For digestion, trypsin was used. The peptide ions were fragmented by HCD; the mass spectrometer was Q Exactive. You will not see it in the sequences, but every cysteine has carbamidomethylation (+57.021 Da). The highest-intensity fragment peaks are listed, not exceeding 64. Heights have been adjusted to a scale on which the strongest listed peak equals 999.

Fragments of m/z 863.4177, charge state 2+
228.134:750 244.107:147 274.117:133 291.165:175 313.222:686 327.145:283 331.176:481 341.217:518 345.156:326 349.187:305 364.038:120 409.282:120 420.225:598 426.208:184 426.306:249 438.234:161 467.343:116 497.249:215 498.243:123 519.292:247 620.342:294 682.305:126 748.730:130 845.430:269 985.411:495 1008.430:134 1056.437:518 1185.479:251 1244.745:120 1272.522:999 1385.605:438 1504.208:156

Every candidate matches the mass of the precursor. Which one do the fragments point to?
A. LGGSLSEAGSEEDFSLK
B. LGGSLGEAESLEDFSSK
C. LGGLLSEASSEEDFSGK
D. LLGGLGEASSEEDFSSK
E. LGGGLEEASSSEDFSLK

C, i.e. LGGLLSEASSEEDFSGK. b and y ions matched in the spectrum: 1 for A, 1 for B, 10 for C, 3 for D and 1 for E.

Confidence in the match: 90%
Annotated peaks:
y12 1272.52
b3 228.13
a4 313.22
y4-H2O 420.23
b4 341.22
y10 1056.44
y9 985.41
y13 1385.61
y11 1185.48
y3 291.17
y4 438.23
y6 682.31